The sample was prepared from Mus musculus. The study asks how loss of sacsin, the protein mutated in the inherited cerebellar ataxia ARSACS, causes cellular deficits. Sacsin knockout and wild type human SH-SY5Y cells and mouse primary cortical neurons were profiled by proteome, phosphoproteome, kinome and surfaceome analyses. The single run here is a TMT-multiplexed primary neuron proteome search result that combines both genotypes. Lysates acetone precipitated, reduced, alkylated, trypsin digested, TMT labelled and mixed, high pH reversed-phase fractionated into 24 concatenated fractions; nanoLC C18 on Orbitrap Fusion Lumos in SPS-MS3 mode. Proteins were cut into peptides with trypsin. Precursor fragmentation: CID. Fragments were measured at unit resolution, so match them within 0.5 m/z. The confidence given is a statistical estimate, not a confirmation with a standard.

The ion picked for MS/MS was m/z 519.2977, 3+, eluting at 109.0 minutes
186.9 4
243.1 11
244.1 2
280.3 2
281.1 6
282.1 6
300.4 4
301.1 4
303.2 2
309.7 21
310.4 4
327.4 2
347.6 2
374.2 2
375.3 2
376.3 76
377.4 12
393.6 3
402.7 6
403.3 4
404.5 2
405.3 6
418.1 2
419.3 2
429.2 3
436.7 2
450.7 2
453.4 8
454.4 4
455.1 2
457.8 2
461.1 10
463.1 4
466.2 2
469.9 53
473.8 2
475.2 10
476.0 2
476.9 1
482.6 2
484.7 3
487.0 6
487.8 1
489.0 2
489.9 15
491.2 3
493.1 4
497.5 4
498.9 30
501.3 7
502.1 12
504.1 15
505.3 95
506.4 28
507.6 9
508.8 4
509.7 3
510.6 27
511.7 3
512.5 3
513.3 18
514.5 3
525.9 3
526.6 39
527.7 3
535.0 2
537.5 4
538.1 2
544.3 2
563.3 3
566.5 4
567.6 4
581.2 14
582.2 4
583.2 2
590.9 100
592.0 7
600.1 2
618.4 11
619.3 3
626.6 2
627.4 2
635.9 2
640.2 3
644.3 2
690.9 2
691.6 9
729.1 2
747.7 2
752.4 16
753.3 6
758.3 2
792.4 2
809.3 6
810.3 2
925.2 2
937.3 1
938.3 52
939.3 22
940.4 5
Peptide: (tmt)-DFFLGELEK(tmt)
Confidence: near certain, 99%
Error: +0.9 ppm
Cleavages seen: 5 of 8
Organism: Mus musculus
Order taken from the database: D1-L4
Fragment matches:
309.7 y3 2+
374.2 y4 2+
376.3 y1
377.4 y1 isotope
469.9 b6 2+
505.3 y2
506.4 y2 isotope
513.3 p-H2O 3+
526.6 b7 2+
590.9 b8 2+
618.4 y3
619.3 y3 isotope
752.4 b4
753.3 b4 isotope